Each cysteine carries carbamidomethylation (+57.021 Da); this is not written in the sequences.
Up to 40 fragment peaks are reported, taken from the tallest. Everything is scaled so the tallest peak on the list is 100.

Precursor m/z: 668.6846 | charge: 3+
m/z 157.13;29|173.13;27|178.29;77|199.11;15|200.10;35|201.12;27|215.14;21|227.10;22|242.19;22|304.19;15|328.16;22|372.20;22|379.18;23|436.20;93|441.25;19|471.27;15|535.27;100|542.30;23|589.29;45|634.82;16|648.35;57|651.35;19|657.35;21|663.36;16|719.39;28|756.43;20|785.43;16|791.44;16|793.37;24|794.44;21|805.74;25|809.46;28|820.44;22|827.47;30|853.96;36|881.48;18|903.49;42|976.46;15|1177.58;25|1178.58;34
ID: AQQLTLTAPEMTALVGGM(+15.99)R (high, 99%)
Mods: oxidation on M18; Molecular formula: C84H146N24O28S2; Share of listed intensity explained: 59%; Backbone bonds with an ion: 12 of 18; Organism: Escherichia coli; Observed mass: 2003.032 Da
Identified fragments: [(535.27, "y(5)"), (436.20, "y(4)"), (648.35, "y(6)"), (589.29, "y(11)++"), (200.10, "b(2)"), (1178.58, "y(11) isotope"), (827.47, "b(8)"), (719.39, "y(7)"), (809.46, "b(8)-H2O"), (1177.58, "y(11)"), (542.30, "b(5)"), (379.18, "y(3)"), (328.16, "b(3)"), (227.10, "internal-PE"), (372.20, "y(4)-CH4SO"), (820.44, "y(8)"), (215.14, "internal-LT"), (756.43, "b(7)"), (441.25, "b(4)"), (199.11, "internal-PE-CO"), (471.27, "y(5)-CH4SO")]

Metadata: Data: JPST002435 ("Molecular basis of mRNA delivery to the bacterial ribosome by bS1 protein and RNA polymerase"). Organism: Escherichia coli. The sample: fraction: peptide SEC fraction 8. The digest was prepared with trypsin. Note that the data were acquired on Orbitrap Fusion Lumos with HCD fragmentation.